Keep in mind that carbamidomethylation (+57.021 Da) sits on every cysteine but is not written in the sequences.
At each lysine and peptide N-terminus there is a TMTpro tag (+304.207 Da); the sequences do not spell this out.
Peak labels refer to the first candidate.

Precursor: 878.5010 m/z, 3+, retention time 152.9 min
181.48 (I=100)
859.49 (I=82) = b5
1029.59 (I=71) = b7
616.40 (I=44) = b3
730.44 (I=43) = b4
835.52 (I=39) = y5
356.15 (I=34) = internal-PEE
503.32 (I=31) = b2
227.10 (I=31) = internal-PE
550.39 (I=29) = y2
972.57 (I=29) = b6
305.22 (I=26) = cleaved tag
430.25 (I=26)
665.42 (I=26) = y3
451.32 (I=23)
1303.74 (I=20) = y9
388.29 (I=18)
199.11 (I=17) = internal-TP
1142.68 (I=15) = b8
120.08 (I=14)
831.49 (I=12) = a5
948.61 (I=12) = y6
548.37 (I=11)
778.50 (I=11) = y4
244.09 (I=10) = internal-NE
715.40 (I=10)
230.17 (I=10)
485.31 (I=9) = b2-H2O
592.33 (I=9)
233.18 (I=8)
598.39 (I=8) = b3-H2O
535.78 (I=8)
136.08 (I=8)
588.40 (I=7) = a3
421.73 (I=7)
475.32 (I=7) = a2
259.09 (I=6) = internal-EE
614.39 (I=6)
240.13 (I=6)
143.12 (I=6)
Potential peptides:
#1 PTLNELGISTPEELGLDKV (0.99)
Modified residues: only the fixed ones
Theoretical neutral mass: 2632.4820 Da

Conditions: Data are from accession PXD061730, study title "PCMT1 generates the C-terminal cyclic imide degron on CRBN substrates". The study covers Homo sapiens and Mus musculus. Sample conditions: run type: fraction series; material: hippocampus; tmt channels: wild type and Crbn knockout mice (4 each); fraction: 10. enzyme=trypsin. Data were collected with HCD fragmentation on Orbitrap Eclipse.